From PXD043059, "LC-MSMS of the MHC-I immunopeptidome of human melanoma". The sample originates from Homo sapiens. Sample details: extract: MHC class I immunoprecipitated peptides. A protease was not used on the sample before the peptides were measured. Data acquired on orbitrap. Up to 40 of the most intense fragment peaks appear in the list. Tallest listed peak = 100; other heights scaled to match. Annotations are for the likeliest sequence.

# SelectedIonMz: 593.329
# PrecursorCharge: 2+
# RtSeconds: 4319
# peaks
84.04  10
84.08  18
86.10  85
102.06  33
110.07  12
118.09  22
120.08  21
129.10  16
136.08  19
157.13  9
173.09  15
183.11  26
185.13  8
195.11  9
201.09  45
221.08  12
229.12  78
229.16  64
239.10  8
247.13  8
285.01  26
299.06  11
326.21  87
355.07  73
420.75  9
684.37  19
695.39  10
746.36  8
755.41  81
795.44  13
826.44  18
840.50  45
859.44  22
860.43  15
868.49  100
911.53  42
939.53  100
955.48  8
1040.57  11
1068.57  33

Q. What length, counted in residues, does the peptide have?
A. The peptide has 11 residues.

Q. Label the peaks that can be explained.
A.
- 118.09: y_1 +V
- 247.13: y_2 +E
- 746.36: y_7
- 684.37: b_6
- 755.41: b_7 +A
- 868.49: b_8 +L
- 939.53: b_9 +A
- 1068.57: b_10 +E
- 229.12: y_2-H2O
- 840.50: a_8
- 911.53: a_9
- 157.13: int AL-CO
- 173.09: int EA-CO
- 185.13: int AL
- 201.09: int EA
- 86.10: immonium L/I
- 102.06: immonium E

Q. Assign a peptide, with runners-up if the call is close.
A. GLLRDEALAEV (0.99)

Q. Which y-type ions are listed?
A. y1, y2 and y7.

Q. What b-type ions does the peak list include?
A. b6, b7, b8, b9 and b10.